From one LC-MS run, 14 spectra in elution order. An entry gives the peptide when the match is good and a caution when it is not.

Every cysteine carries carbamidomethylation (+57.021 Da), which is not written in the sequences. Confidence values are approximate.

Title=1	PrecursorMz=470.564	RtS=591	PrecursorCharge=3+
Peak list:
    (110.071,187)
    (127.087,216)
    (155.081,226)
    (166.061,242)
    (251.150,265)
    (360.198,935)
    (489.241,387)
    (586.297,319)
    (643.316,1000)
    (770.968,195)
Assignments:
360.198,y(4)
489.241,y(5) +E
586.297,y(6) +P
643.316,y(7) +G
251.150,b(2) +IH
127.087,int(GP-CO)
155.081,int(GP)
110.071,immonium H
Candidate: IHSTEAQGPEGGAR
Est. probability: 0.90

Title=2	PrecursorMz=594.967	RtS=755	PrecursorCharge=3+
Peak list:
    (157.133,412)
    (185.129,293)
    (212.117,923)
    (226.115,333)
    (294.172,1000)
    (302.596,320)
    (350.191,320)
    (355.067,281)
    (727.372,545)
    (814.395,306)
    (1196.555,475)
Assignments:
294.172,y(6)^2
185.129,b(2) +IA
727.372,b(6)
1196.555,b(10)
814.395,y(8)-NH3
157.133,a(2)
Candidate: IAEREQPQEDAAGRGR
Est. probability: 0.60
Runners-up: none of these (confidence 0.40)

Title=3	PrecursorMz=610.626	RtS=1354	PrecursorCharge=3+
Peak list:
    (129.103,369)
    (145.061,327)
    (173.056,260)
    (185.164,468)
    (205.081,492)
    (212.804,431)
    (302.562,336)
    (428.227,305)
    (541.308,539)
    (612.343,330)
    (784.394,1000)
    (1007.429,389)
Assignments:
205.081,y(2) +DA
428.227,b(4)
541.308,b(5) +L
612.343,b(6) +A
784.394,b(8) +GD
145.061,int(GS)
173.056,int(GD)
Candidate: RAEALAGDKPTNAGSEGDA
Est. probability: 0.90

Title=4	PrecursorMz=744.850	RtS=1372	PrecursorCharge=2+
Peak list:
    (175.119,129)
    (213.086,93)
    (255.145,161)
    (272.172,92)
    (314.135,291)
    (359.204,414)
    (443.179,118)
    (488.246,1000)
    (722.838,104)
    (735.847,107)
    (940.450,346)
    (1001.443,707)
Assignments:
175.119,y(1) +R
272.172,y(2) +P
359.204,y(3) +S
488.246,y(4) +E
1001.443,b(9)
255.145,y(2)-NH3
940.450,y(8)-NH3
213.086,b(2)-H2O
314.135,b(3)-H2O
443.179,b(4)-H2O
735.847,p-H2O^2
Candidate: [+42.0106]-STTEAPRTDESPR
Est. probability: 0.90

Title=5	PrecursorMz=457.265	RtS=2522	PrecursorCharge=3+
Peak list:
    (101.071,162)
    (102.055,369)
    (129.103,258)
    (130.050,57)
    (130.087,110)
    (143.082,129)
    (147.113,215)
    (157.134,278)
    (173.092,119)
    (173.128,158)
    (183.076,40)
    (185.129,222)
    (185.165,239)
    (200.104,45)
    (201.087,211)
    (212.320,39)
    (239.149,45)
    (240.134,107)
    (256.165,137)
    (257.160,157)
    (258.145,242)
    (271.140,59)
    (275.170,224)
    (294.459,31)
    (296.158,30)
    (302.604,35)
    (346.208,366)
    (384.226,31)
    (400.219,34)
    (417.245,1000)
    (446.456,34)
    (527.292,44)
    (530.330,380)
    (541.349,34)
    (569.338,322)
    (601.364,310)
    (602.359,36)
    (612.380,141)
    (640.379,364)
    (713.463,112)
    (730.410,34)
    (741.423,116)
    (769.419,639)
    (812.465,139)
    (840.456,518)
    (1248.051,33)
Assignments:
147.113,y(1) +K
275.170,y(2) +Q
346.208,y(3) +A
417.245,y(4) +A
530.330,y(5) +I
601.364,y(6) +A
730.410,y(7) +E
569.338,b(5)
640.379,b(6) +A
769.419,b(7) +E
840.456,b(8) +A
129.103,y(1)-H2O
130.087,y(1)-NH3
257.160,y(2)-H2O
258.145,y(2)-NH3
400.219,y(4)-NH3
185.165,a(2)
541.349,a(5)
612.380,a(6)
741.423,a(7)
812.465,a(8)
143.082,int(AA)
157.134,int(AI-CO)
173.092,int(AE-CO)
183.076,int(AE-H2O)
185.129,int(AI)
200.104,int(AQ)
201.087,int(AE)
256.165,int(AIA)
271.140,int(AAQ)
384.226,int(IAAQ)
101.071,immonium Q
102.055,immonium E
Candidate: LVRAEAEAIAAQK
Est. probability: 0.99

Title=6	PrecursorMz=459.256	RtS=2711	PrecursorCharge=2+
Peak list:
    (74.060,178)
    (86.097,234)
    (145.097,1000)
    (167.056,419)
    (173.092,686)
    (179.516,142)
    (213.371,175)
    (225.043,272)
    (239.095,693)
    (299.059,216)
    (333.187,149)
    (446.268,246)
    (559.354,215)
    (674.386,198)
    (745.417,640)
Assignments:
333.187,y(3) +GTR
446.268,y(4) +L
559.354,y(5) +L
674.386,y(6) +D
745.417,y(7) +A
173.092,b(2) +TA
74.060,a(1)
145.097,a(2)
86.097,immonium L/I
Candidate: TAADLLGTR
Est. probability: 0.99

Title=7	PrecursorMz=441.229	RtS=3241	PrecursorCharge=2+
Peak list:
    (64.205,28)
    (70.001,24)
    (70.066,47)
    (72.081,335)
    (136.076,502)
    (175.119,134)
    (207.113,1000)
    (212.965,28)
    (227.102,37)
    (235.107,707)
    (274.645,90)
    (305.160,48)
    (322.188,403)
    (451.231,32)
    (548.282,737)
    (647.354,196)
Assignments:
175.119,y(1) +R
322.188,y(2) +F
451.231,y(3) +E
548.282,y(4) +P
274.645,y(4)^2
647.354,y(5) +V
235.107,b(2) +AY
305.160,y(2)-NH3
207.113,a(2)
227.102,int(PE)
70.066,immonium P
72.081,immonium V
136.076,immonium Y
Candidate: AYVPEFR
Est. probability: 0.99

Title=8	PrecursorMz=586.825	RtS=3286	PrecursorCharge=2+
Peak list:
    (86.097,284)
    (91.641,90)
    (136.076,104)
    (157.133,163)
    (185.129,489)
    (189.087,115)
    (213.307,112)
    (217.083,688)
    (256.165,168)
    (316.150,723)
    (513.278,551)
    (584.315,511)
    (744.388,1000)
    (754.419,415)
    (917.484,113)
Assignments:
513.278,y(5)
584.315,y(6) +A
754.419,y(8) +GI
917.484,y(9) +Y
185.129,b(2) +LA
256.165,b(3) +A
157.133,a(2)
86.097,immonium L/I
136.076,immonium Y
Candidate: LAAYGIAPPSGR
Est. probability: 0.90

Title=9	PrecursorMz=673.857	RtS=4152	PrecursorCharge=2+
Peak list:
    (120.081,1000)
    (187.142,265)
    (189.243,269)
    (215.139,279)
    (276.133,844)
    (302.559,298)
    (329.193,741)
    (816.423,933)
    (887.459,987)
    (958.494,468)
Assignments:
329.193,y(3) +PGR
816.423,y(8)
887.459,y(9) +A
958.494,y(10) +A
276.133,b(3) +GAF
187.142,int(TL-CO)
215.139,int(TL)
120.081,immonium F
Candidate: GAFLAAGTLSEPGR
Est. probability: 0.90

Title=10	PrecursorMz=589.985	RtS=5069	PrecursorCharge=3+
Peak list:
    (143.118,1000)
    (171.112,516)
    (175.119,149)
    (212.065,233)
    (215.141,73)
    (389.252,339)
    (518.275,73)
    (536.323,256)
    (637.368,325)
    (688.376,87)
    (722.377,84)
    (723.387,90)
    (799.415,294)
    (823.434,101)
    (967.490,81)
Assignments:
175.119,y(1) +R
389.252,y(3) +LT
536.323,y(4) +F
637.368,y(5) +T
823.434,y(7) +GE
967.490,y(9) +GS
799.415,y(14)^2
171.112,b(2) +AV
688.376,b(6)
143.118,a(2)
215.141,int(LT)
518.275,int(VFRD)
Candidate: AVVFRDLGSGETFLTR
Est. probability: 0.99

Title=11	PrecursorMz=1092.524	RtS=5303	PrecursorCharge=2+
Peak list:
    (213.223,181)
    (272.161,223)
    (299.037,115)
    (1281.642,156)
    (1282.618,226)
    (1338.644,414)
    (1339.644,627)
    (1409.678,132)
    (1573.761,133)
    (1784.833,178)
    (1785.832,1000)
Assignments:
1281.642,y(11)
1338.644,y(12) +G
1409.678,y(13) +A
1784.833,y(16) +PDY
272.161,b(3) +TGL
1339.644,y(12)+i
Candidate: TGLQPDYAGPVFTNQGDTFR
Est. probability: 0.90

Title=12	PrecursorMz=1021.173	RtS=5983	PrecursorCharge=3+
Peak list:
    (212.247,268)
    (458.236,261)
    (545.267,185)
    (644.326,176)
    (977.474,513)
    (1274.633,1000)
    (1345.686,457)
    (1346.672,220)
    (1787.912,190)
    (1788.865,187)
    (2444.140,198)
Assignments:
458.236,y(4)
545.267,y(5) +S
644.326,y(6) +V
977.474,y(9) +FAD
1274.633,y(12) +PTV
1345.686,y(13) +A
Candidate: LVAGGGRPEGFEEGNFVAPTVFADVSPDAR
Est. probability: 0.60
Runners-up: none of these (confidence 0.40)

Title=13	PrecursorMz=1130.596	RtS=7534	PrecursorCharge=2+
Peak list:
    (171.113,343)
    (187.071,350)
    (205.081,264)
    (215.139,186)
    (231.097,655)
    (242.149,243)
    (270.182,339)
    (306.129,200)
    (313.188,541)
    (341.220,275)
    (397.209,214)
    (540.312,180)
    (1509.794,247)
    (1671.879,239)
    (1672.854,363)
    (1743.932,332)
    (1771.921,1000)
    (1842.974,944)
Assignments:
205.081,y(2) +EG
306.129,y(3) +T
171.113,b(2) +VA
270.182,b(3) +V
341.220,b(4) +A
540.312,b(7) +AGA
1671.879,b(17)
187.071,y(2)-H2O
242.149,int(AVA)
313.188,int(AVAA)
Candidate: VAVAAGALDGLLDRDAYVALTEG
Est. probability: 0.90

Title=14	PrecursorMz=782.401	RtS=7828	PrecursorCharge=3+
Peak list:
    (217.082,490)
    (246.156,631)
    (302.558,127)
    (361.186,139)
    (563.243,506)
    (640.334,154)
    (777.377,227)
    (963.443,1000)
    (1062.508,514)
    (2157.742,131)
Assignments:
246.156,y(2) +AR
361.186,y(3) +D
563.243,y(5) +SD
777.377,y(7) +TL
963.443,y(9) +GE
1062.508,y(10) +V
217.082,b(2) +SE
640.334,b(7)-H2O
Candidate: SEVGTLAIDLAGGVVGETLSDDAR
Est. probability: 0.90

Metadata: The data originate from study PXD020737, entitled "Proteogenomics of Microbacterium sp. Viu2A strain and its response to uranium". The sample material stems from Microbacterium sp. Shotgun proteomics of the bacterium Microbacterium sp. Viu2A exposed to 10 µM uranyl nitrate versus an unexposed control. Cells were sampled 30 min, 4 h and 24 h after exposure, and proteins were identified against a database derived from the strain's complete genome. Proteins separated briefly by SDS-PAGE, excised as polyacrylamide bands, trypsin-digested; peptides analysed by nanoLC-MS/MS on a Q Exactive HF with a 180-min gradient. Proteolysis was carried out with trypsin. The mass spectrometer used for acquisition was Q Exactive HF.